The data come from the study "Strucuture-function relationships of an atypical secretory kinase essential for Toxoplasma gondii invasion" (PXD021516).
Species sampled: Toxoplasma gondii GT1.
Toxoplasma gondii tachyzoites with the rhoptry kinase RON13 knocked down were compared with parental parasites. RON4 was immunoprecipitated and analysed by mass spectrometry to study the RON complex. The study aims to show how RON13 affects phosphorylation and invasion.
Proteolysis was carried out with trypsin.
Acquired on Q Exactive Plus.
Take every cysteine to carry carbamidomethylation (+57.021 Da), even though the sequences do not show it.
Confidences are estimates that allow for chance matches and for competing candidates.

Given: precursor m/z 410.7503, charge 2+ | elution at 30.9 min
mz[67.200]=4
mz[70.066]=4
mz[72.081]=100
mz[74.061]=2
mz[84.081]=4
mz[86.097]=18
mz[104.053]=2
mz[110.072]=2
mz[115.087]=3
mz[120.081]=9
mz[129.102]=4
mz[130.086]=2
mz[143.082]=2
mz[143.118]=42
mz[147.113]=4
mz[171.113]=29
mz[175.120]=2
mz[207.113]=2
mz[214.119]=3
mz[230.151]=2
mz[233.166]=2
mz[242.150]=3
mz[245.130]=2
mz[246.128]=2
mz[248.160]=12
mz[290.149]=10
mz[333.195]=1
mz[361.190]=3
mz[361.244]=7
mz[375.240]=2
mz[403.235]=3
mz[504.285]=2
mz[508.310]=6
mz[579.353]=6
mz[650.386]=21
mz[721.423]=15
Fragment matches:
mz,ion
147.113,y1 +K
248.160,y2 +T
361.244,y3 +L
508.310,y4 +F
579.353,y5 +A
650.386,y6 +A
721.423,y7 +A
171.113,b2 +VA
242.150,b3 +A
129.102,y1-H2O
130.086,y1-NH3
230.151,y2-H2O
143.118,a2
115.087,internal AA-CO
143.082,internal AA
214.119,internal AAA
290.149,internal AAF
361.190,internal AAAF
403.235,internal AAFL
72.081,imm V
74.061,imm T
84.081,imm K-NH3
86.097,imm L/I
120.081,imm F
Suggested sequence: VAAAFLTK (0.99)
Monoisotopic mass: 819.4854 Da
Mass error: +0.7 ppm
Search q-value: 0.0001
Protein match: DnaK family protein (TGGT1_219310, S7V1R0)
Protein positions: 120-127
Observed mass: 819.486 Da
Stretches of unproven order: none